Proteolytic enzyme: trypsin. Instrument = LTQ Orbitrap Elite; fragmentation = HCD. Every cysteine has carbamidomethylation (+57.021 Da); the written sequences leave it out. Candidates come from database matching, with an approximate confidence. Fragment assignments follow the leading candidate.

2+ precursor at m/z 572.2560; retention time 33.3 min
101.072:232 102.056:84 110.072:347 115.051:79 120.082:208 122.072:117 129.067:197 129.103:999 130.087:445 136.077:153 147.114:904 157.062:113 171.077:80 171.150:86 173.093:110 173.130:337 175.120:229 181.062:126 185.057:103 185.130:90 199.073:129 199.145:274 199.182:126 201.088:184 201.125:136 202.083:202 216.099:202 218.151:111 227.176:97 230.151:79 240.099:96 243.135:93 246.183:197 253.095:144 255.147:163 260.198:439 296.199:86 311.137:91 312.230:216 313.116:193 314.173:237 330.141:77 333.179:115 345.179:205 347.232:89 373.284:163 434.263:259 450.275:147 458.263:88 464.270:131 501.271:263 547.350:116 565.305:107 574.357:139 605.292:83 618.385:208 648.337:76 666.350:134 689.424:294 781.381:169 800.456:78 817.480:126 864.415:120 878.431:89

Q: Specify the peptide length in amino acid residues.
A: Peptide length = 10 residues.

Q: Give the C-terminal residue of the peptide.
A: Lysine (K).

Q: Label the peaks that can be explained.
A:
m/z 147.11: y1
m/z 246.18: y2
m/z 450.28: y4
m/z 565.31: y5
m/z 666.35: y6
m/z 781.38: y7
m/z 216.10: b2
m/z 129.10: y1-H2O
m/z 130.09: y1-NH3
m/z 648.34: y6-H2O
m/z 864.42: y8-CH4SO
m/z 199.07: b2-NH3
m/z 120.08: immonium F

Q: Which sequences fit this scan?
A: TNM(ox)DTDGFVK
Assignment confidence: 0.99
Not ruled out: none found

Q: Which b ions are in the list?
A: b2.